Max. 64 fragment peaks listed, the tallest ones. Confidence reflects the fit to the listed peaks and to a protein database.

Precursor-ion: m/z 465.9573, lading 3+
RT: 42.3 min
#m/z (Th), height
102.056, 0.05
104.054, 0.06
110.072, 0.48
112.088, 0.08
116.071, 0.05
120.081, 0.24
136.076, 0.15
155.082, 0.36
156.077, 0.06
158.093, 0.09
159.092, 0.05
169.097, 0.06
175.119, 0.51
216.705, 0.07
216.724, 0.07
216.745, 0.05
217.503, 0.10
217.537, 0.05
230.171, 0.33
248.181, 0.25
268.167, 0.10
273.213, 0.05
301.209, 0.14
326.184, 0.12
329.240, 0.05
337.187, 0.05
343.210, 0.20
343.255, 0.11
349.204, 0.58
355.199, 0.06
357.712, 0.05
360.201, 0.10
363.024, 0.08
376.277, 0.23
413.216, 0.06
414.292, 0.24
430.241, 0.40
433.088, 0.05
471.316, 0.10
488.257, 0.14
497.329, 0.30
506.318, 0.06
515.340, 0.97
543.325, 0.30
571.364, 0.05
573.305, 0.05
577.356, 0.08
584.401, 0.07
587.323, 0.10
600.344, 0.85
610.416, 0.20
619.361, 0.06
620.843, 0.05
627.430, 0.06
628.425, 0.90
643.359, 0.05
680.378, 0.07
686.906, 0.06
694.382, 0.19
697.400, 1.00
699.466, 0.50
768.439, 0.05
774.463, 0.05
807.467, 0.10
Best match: (tmt)-ALTLAPGLSPAR
Match confidence: 0.99
Calculated monoisotopic mass: 1394.8448 Da; Mass error: +3.7 ppm; Bonds covered: 10 of 11; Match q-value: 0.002; Taxon: Rattus norvegicus
Peak identities: {"697.40": "y7", "515.34": "b3", "628.43": "b4", "600.34": "y6", "349.20": "y7(2+)", "175.12": "y1", "699.47": "b5", "430.24": "y4", "155.08": "internal-PG", "230.17": "cleaved tag", "497.33": "b3-H2O", "543.33": "y5", "414.29": "b2", "610.42": "b4-H2O", "343.21": "y3", "301.21": "b1", "326.18": "y3-NH3", "268.17": "internal-PGL", "158.09": "y1-NH3", "112.09": "R-NH3 immonium", "680.38": "y7-NH3", "169.10": "internal-AP", "413.22": "y4-NH3", "355.20": "internal-PGLS", "273.21": "a1", "768.44": "y8"}

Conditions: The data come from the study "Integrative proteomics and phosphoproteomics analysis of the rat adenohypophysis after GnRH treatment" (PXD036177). Taxonomy: Rattus norvegicus. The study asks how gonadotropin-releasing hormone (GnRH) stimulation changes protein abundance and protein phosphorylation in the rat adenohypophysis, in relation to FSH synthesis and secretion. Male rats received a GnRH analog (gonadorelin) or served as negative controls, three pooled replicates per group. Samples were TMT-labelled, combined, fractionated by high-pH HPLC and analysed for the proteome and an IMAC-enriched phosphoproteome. Conditions of this sample: material: adenohypophysis; multiplexed conditions: negative control and GnRH (gonadorelin) treated. Proteins were digested with trypsin. Setup: Q Exactive HF, HCD.